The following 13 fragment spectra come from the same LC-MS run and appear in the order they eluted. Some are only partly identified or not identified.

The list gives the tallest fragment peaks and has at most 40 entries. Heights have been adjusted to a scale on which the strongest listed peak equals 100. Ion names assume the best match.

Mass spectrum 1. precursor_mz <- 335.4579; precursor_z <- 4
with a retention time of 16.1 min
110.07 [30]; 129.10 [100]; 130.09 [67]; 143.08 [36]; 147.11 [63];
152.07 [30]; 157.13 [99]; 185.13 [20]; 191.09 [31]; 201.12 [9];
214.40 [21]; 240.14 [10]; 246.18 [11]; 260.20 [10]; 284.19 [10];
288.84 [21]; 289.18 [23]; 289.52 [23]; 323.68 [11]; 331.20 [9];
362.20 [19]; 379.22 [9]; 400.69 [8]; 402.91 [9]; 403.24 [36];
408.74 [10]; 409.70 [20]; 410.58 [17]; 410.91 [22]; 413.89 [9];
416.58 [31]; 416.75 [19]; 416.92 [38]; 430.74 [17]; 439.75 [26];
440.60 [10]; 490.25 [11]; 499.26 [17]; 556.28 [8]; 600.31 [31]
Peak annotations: immonium H 110.07, y1-H2O 129.10, y1-NH3 130.09, y1 147.11, y2 246.18, y5^2 284.19, precursor-NH3^4 331.20
Candidate: KVEKVTSHAIVK
Match probability: 0.50
Not ruled out: none

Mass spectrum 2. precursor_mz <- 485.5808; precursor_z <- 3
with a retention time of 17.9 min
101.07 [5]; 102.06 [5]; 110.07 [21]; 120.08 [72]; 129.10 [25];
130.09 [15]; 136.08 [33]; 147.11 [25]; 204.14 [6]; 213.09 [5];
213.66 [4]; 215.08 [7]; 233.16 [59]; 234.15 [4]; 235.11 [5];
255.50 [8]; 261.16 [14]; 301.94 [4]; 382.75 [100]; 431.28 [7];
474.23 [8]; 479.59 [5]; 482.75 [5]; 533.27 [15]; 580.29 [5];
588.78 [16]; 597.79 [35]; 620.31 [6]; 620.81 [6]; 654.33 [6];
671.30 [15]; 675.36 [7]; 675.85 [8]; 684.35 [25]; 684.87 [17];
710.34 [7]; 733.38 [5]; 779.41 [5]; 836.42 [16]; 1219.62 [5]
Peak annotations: immonium Q 101.07, immonium E 102.06, immonium F 120.08, y1-H2O 129.10, y1-NH3 130.09, y1 147.11, a2 233.16, y2 234.15, b2 261.16, y9-NH3^2 474.23, y9^2 482.75, y10^2 533.27, y11-H2O^2 588.78, y11^2 597.79, y12^2 654.33, y7 779.41, y8 836.42
Candidate: FIETQGSQSRSSK
Match probability: 0.99
Not ruled out: none

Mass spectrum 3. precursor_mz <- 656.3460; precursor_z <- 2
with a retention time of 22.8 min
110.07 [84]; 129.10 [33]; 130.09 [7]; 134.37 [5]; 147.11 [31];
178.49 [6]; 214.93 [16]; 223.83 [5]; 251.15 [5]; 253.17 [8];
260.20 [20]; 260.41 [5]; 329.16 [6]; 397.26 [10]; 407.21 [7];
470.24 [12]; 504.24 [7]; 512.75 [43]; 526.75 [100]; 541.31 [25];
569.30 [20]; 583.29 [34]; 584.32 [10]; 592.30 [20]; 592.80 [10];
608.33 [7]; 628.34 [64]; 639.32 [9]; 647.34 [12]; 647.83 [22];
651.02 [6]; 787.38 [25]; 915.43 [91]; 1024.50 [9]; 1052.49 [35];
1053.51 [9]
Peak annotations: no ion series assigned
Candidate: none found

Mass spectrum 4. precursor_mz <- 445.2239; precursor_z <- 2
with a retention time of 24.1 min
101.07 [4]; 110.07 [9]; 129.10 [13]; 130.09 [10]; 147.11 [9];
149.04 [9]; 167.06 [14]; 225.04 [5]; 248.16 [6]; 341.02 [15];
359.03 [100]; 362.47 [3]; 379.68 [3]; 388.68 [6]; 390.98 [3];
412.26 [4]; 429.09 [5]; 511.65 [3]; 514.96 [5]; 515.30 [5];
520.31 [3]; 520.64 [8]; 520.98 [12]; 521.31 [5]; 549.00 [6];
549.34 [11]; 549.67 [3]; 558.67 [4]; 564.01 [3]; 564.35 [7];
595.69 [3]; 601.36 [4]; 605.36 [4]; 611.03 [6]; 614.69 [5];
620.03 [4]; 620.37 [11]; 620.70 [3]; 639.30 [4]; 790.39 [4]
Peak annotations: immonium H 110.07, y1-H2O 129.10, y1-NH3 130.09, y1 147.11, y6-H2O^2 379.68, y6^2 388.68, y5 639.30
Candidate: IHTDFEK
Match probability: 0.55
Not ruled out: none

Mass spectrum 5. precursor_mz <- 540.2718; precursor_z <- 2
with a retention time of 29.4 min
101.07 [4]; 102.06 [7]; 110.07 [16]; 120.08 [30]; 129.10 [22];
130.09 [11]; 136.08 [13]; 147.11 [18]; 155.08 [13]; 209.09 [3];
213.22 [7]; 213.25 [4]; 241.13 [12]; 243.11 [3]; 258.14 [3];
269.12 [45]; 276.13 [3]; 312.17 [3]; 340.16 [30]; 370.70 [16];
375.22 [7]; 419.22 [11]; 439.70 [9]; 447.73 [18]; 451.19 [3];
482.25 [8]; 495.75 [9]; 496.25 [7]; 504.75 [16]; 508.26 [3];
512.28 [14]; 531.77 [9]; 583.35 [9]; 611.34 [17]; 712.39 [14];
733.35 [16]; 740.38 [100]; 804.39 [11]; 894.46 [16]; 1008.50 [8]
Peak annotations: no ion series assigned
Candidate: none found

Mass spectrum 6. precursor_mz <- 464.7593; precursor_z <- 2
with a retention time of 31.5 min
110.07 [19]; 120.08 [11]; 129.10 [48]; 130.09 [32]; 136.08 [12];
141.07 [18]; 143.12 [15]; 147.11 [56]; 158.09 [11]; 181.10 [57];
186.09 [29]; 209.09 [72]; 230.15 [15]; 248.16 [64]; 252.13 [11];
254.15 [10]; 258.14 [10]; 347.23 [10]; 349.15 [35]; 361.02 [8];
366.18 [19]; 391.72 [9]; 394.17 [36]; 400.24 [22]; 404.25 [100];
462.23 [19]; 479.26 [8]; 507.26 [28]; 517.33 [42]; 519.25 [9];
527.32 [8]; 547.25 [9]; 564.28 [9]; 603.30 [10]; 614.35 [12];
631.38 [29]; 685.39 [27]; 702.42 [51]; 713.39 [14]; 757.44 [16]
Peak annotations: y1-H2O 129.10, y1-NH3 130.09, y1 147.11, int AN-CO 158.09, int AN 186.09, b2-H2O 209.09, y2-H2O 230.15, y2 248.16, int GVT 258.14, y3 347.23, y8-NH3^2 391.72, b4-H2O 394.17, y8^2 400.24, y4 404.25, b5-H2O 507.26, y5 517.33, b6-H2O 564.28, y6-NH3 614.35, y6 631.38, y7-NH3 685.39, y7 702.42
Candidate: EPANIGVTK
Match probability: 0.99
Not ruled out: none

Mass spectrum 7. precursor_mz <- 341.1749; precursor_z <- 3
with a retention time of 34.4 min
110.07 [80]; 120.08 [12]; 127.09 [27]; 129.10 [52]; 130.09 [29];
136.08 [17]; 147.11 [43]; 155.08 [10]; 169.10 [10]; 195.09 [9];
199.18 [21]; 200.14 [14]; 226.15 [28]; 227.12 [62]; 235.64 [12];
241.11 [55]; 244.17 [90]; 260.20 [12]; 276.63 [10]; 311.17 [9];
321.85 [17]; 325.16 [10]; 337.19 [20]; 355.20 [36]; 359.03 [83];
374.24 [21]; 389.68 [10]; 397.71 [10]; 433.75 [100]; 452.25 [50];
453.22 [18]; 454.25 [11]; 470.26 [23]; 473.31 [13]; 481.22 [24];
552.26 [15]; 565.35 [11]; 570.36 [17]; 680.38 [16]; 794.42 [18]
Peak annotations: y1-H2O 129.10, y1-NH3 130.09, y1 147.11, y2 260.20
Candidate: NGERM[Oxidation]GTIK
Match probability: 0.35
Not ruled out: LLGEGASTHH 0.05

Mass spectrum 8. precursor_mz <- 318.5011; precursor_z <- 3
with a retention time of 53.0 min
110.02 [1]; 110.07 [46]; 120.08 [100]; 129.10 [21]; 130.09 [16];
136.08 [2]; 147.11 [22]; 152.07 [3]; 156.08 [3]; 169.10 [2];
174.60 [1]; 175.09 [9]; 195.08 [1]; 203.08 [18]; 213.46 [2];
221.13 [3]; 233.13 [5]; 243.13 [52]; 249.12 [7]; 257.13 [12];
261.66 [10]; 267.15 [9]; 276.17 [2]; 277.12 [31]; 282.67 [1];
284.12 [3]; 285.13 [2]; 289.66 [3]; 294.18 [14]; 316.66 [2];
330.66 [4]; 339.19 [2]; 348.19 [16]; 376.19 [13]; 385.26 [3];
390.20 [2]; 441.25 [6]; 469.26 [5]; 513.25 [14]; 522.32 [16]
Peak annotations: no ion series assigned
Candidate: unassigned

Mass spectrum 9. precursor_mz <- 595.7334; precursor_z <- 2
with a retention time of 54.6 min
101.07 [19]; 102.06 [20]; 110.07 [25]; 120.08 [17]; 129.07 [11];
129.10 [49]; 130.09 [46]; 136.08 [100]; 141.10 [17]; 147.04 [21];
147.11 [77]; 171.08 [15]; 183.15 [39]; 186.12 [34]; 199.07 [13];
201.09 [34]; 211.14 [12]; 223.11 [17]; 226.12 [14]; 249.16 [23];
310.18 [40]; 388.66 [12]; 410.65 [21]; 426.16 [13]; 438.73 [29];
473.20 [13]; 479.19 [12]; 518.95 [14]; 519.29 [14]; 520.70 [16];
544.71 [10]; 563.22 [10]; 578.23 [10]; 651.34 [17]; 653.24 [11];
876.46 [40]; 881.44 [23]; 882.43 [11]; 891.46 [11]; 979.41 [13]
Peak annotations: no ion series assigned
Candidate: no peptide assigned

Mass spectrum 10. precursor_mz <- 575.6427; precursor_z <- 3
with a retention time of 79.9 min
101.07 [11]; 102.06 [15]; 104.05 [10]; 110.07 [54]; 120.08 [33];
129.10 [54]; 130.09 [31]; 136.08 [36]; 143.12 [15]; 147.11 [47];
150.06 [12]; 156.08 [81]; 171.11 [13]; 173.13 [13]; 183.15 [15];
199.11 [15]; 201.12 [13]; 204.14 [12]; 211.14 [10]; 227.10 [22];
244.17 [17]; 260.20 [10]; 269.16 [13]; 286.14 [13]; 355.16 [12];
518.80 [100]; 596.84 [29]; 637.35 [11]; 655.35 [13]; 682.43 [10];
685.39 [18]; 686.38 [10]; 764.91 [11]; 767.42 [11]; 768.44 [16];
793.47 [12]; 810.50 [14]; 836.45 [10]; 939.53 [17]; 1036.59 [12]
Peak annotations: no ion series assigned
Candidate: unknown

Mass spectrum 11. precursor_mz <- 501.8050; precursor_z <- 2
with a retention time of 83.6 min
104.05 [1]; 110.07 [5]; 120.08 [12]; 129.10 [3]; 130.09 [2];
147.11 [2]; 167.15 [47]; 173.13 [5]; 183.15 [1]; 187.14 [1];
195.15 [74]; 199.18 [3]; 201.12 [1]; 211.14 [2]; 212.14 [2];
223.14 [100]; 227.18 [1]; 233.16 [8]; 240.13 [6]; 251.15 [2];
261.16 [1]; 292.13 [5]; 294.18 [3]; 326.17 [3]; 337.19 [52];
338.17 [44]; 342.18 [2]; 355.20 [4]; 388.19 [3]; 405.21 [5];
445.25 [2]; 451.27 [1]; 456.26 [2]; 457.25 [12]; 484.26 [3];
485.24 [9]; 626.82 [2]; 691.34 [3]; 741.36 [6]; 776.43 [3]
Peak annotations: no ion series assigned
Candidate: none found

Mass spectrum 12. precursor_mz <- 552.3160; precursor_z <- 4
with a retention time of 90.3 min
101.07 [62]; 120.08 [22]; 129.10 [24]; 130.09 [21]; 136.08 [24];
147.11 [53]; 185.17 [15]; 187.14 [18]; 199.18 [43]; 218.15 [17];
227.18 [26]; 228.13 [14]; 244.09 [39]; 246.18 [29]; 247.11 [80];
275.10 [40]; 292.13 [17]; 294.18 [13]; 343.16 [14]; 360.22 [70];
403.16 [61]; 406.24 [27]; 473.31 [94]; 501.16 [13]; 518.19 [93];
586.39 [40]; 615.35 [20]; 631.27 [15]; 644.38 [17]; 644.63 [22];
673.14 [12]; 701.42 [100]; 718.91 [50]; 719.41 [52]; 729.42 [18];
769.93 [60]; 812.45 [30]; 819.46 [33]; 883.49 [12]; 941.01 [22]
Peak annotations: immonium Q 101.07, immonium F 120.08, y1-H2O 129.10, y1-NH3 130.09, y1 147.11, a2 199.18, b2 227.18, y13^2 719.41, y14^2 769.93, y15^2 819.46, y16^2 883.49, y17^2 941.01
Candidate: ILVDQVTGVSRGVGFIRFDK
Match probability: 0.90
Not ruled out: none

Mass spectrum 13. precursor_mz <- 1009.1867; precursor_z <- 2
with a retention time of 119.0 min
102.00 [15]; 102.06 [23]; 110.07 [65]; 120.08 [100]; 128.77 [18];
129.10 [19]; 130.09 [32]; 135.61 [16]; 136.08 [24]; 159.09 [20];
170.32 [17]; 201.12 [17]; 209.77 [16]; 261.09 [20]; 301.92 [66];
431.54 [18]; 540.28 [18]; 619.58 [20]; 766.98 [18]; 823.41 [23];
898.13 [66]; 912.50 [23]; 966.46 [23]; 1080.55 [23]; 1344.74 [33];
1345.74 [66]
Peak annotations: no ion series assigned
Candidate: no reliable match

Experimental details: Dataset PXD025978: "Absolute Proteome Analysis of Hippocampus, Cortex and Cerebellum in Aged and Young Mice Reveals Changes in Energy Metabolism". Sample source (organism): Mus musculus. Experimental condition: strain: C57BL/10J; extract: SDS lysate, MED FASP LysC and trypsin digest. The protease here was trypsin. Peptides were fragmented with HCD and the spectra were recorded on Q Exactive HF.